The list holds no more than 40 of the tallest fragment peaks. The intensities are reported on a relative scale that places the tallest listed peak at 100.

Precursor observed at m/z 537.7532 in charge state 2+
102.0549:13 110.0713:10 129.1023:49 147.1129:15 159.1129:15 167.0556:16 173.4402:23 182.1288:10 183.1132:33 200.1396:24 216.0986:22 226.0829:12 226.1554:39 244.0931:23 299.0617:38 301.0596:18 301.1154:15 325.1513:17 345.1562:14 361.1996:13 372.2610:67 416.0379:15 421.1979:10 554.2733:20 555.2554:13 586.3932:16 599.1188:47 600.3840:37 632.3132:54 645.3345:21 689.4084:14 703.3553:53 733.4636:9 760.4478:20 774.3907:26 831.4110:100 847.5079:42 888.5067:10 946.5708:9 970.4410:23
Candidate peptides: {"NEGAAGVDRW": "99%"}
Monoisotopic mass: 1073.4890 Da
Error: +2.6 ppm
Bonds covered: 5 of 9
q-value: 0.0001
Fragment assignments:
m/z 361.20: y(2)
m/z 632.31: y(5)
m/z 703.36: y(6)
m/z 774.39: y(7)
m/z 831.41: y(8)
m/z 244.09: b(2)
m/z 301.12: b(3)
m/z 226.08: b(2)-H2O
m/z 216.10: a(2)
m/z 102.05: imm E
Probably co-isolated: QVNFTLPKK, 2+, precursor 537.82. Ions: y(1) 147.11, y(3) 372.26, y(5) 586.39, y(6) 733.46, y(7) 847.51, y(8) 946.57

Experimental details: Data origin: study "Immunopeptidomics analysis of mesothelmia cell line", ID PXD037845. The sample was sourced from Homo sapiens. Cryomilled cells lysed in IGEPAL buffer; HLA-I complexes captured with W6/32 antibody, eluted with 10% acetic acid, RP-HPLC fractionated into 48 fractions concatenated to 10; nanoLC C18 Orbitrap Fusion DDA, HCD, no enzyme. Sample preparation did not include digestion with a protease. Acquisition instrument: Orbitrap Fusion.